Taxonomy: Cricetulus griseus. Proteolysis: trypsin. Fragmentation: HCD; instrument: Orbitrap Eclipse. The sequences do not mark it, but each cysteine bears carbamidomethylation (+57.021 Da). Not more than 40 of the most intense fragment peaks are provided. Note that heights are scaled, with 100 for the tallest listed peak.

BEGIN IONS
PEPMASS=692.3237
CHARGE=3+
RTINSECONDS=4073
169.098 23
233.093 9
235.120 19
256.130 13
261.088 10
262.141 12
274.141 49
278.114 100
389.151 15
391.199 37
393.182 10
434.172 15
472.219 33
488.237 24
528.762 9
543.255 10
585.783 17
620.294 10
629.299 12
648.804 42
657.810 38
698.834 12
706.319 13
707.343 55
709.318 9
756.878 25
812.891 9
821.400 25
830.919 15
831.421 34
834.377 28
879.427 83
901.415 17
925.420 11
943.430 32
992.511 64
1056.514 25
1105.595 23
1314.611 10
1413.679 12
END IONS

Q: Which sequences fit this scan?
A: {"HPHDIIDDINSGVVECPAS": "confident, 99%"}

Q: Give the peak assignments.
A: y3 (274.14), y4 (434.17), b2 (235.12), b8 (943.43), b8++ (472.22), b9 (1056.51), b9++ (528.76), b10++ (585.78), b11++ (629.30), b12 (1314.61), b12++ (657.81), b13 (1413.68), b13++ (707.34), b14++ (756.88), b15++ (821.40), b16++ (901.42), y3-H2O (256.13), b8-H2O (925.42), b11-H2O++ (620.29), b12-H2O++ (648.80), b13-NH3++ (698.83), b15-NH3++ (812.89), internal PA (169.10), internal VEC (389.15)
Probable co-eluting peptide: YNILGTNTIMDK [z=2] - y2 (262.14), b2 (278.11), b3 (391.20), y3 (393.18), y8 (879.43), y9 (992.51), y10 (1105.60)